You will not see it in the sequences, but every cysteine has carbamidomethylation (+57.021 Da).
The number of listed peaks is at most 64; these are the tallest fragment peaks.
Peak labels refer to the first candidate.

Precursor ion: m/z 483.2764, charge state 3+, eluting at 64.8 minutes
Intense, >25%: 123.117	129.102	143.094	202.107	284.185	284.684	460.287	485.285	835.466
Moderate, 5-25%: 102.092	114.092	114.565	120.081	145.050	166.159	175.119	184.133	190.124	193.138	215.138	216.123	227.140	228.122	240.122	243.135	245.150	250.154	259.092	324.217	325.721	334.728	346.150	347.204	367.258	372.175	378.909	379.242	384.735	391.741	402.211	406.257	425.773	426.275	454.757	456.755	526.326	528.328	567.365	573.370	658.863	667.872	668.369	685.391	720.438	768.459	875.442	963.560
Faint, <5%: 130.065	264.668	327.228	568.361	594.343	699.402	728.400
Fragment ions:
| m/z | ion |
|---|---|
| 175.119 | y1 |
| 347.204 | y3 |
| 460.287 | y4 |
| 573.370 | y5 |
| 720.438 | y6 |
| 835.466 | y7 |
| 963.560 | y8 |
| 667.872 | y11++ |
| 243.135 | b2 |
| 372.175 | b3 |
| 875.442 | b7 |
| 594.343 | y10-H2O++ |
| 658.863 | y11-H2O++ |
| 215.138 | a2 |
| 120.081 | imm. F |
| 668.369 | y11++ iso1 |
Leading candidate: IEEIKDFLLTAR (confident, 99%)
PTMs: none; Theoretical neutral mass: 1446.8082 Da; Share of listed intensity explained: 23%; Backbone bonds with an ion: 10 of 11; Source protein: Large ribosomal subunit protein eL38 (Rpl38, Q9JJI8); Species: Mus musculus; Precursor neutral mass: 1446.807 Da

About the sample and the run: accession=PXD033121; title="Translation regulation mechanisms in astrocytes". Taxonomy: Mus musculus. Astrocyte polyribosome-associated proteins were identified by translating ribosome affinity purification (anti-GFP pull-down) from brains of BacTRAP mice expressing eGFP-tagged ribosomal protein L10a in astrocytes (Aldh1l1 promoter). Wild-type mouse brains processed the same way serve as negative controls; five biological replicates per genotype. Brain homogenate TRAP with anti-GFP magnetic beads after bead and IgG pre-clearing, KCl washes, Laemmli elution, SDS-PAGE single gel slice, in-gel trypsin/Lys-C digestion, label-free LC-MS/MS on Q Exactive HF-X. Digestion was done with trypsin. The method of fragmentation was HCD.